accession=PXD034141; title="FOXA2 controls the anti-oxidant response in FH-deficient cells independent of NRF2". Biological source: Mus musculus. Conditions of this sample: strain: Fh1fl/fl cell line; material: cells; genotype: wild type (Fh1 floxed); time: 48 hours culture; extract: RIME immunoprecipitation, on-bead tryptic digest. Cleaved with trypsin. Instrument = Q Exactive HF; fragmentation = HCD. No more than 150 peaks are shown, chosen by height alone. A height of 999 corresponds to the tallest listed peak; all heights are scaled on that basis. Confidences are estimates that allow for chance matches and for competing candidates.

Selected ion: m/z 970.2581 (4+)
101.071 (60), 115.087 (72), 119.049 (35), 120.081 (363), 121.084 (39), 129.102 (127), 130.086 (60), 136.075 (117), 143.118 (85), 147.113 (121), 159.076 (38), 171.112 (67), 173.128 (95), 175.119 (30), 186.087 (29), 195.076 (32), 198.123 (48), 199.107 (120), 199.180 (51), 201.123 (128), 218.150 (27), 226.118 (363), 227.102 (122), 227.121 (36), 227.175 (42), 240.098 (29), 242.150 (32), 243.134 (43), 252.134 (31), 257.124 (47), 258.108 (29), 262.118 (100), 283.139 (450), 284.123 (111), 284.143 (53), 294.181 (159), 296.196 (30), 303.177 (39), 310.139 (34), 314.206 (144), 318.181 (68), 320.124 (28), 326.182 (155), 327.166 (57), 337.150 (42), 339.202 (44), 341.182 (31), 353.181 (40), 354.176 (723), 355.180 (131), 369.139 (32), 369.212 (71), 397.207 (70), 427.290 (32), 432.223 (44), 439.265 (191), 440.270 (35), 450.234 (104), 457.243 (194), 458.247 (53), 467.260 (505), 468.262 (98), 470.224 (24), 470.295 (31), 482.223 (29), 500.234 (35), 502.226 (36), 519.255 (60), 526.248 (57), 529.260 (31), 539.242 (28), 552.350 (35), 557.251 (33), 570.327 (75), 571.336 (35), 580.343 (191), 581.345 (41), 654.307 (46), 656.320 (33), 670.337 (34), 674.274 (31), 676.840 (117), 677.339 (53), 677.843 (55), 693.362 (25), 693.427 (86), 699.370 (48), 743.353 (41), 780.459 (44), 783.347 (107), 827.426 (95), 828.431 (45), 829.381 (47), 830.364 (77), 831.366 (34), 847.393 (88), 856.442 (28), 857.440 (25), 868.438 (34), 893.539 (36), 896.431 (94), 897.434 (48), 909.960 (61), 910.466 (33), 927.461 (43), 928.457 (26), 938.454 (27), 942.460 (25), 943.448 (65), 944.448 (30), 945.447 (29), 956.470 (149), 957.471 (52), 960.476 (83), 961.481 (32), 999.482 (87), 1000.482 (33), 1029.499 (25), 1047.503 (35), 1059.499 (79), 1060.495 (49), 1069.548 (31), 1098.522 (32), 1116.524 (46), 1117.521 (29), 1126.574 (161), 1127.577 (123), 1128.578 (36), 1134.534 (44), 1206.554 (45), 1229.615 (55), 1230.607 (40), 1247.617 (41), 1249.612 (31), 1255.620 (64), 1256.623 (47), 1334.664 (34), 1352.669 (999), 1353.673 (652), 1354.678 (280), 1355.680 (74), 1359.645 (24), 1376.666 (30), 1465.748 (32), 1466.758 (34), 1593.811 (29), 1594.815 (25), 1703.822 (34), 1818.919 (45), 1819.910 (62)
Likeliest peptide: GIFNSN(+0.98)GGVLSSIETGVSIIIPQGAIPEGIEQEIYFK, 0.90
Molecular formula: C176H277N41O57
Theoretical neutral mass: 3877.0037 Da
Mass error: -0.1 ppm
Bonds covered: 24 of 36
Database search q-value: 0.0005
From protein: Tight junction protein 1 (Tjp1, P39447)
Protein positions: 1635-1671
Organism: Mus musculus
Order not shown by the fragments: G1-I2, N6-V9, T15-I21, P22-Q23, G24-A25
Peak labels: 1352.669 (y11) | 354.176 (internal PQGA) | 1353.673 (y11 M+1) | 467.260 (internal PQGAI) | 283.139 (internal PQG) | 226.118 (internal PQ) | 120.081 (imm F) | 1354.678 (y11 M+2) | 457.243 (y3) | 1126.574 (y9) | 294.181 (y2) | 956.470 (y7) | 314.206 (internal SII) | 355.180 (internal PQGA M+1) | 201.123 (internal LS) | 129.102 (y1-H2O) | 1127.577 (y9 M+1) | 227.102 (internal PE) | 147.113 (y1) | 199.107 (internal PE-CO) | 136.075 (imm Y) | 676.840 (y11++) | 284.123 (internal PEG) | 262.118 (internal FN) | 468.262 (internal PQGAI M+1) | 827.426 (y6) | 173.128 (internal LS-CO) | 847.393 (b9) | 143.118 (a2) | 960.476 (b10) | 830.364 (b9-NH3) | 570.327 (y4) | 1355.680 (y11 M+3) | 397.207 (internal IPEG) | 318.181 (b3) | 171.112 (b2) | 943.448 (b10-NH3) | 1255.620 (y10) | 1819.910 (y16 M+1) | 909.960 (y16++) | 130.086 (y1-NH3) | 101.071 (imm Q) | 519.255 (b5) | 526.248 (internal PEGIE) | 1229.615 (b13-H2O) | 677.843 (y11++ M+2) | 284.143 (internal PQG M+1) | 677.339 (y11++ M+1) | 458.247 (y3 M+1) | 957.471 (y7 M+1) | 199.180 (internal II-CO) | 198.123 (internal PQ-CO) | 699.370 (y5) | 829.381 (b9-H2O) | 257.124 (internal QGA) | 1256.623 (y10 M+1) | 654.307 (internal PEGIEQ) | 1116.524 (b12-H2O) | 828.431 (y6 M+1) | 1818.919 (y16) | 432.223 (b4) | 339.202 (internal IPQ) | 1134.534 (b12) | 243.134 (internal IE) | 227.175 (internal II) | 1247.617 (b13) | 1230.607 (b13-H2O M+1) | 121.084 (imm F M+1) | 159.076 (internal TG) | 1128.578 (y9 M+2) | 502.226 (b5-NH3) | 227.121 (internal PQ M+1) | 1047.503 (b11) | 500.234 (internal IEQE) | 571.336 (y4 M+1) | 1466.758 (y12 M+1) | 831.366 (b9-NH3 M+1) | 1703.822 (b18-NH3) | 1334.664 (y11-H2O) | 910.466 (y16++ M+1) | 1465.748 (y12) | 242.150 (internal GAI) | 427.290 (internal SIII) | 961.481 (b10 M+1) | 1069.548 (y8) | 341.182 (y5-H2O++) | 674.274 (b7-NH3) | 944.448 (b10-NH3 M+1) | 1376.666 (b14) | 296.196 (internal SII-H2O) | 186.087 (internal QG) | 258.108 (internal EQ) | 1117.521 (b12-H2O M+1) | 240.098 (internal EQ-H2O) | 945.447 (b10-NH3 M+2) | 1593.811 (y14) | 938.454 (y7-H2O) | 942.460 (b10-H2O) | 1594.815 (y14 M+1) | 1029.499 (b11-H2O) | 1359.645 (b14-NH3) | 470.224 (y7-NH3++)